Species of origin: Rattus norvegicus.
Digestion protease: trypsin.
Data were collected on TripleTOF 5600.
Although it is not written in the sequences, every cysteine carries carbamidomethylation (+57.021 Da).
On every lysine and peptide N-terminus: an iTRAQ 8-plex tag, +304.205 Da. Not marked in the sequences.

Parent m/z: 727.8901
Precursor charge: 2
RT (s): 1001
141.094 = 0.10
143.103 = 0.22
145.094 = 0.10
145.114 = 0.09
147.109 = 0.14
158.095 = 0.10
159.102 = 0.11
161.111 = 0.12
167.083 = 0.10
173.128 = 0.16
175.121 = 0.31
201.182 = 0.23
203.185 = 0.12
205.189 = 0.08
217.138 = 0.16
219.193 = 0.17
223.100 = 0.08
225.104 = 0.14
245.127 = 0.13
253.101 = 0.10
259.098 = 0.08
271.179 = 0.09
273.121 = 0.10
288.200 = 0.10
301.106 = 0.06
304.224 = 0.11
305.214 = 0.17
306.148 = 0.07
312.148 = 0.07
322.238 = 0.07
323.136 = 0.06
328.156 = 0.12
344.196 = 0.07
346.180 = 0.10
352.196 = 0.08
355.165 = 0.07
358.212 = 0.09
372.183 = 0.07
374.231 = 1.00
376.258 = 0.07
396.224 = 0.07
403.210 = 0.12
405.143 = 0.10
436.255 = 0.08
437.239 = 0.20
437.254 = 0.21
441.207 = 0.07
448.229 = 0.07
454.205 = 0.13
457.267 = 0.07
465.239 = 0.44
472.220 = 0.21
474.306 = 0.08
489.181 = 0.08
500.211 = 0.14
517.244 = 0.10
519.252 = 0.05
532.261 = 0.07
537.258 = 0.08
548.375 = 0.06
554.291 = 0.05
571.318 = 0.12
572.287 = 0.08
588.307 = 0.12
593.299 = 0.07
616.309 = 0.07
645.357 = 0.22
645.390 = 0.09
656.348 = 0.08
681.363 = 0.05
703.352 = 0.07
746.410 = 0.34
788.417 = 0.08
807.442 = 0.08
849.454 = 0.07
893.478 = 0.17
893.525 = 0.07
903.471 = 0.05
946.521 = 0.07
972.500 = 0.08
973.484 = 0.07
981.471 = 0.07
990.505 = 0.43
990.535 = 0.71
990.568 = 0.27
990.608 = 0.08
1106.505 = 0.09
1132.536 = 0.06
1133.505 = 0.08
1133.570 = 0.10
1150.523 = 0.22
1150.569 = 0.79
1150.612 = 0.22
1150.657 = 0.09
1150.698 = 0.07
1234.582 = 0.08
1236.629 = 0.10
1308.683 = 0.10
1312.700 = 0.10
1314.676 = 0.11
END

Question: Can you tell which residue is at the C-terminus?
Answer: Arginine, R.

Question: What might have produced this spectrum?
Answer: CPFTGNVSIR
Match probability: 0.99

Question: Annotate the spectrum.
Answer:
y1-17 158.10
y1 175.12
y2-17 271.18
y2 288.20
y3-17 358.21
internal TGNV 372.18
a1 437.25
y4-17 457.27
b1 465.24
y4 474.31
y5-17 571.32
internal PFTGNV 616.31
y6 645.36
a3 681.36
y7 746.41
y8 893.48
b6 981.47
y9 990.54
b8-17 1150.57

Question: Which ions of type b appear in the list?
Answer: b1 and b6.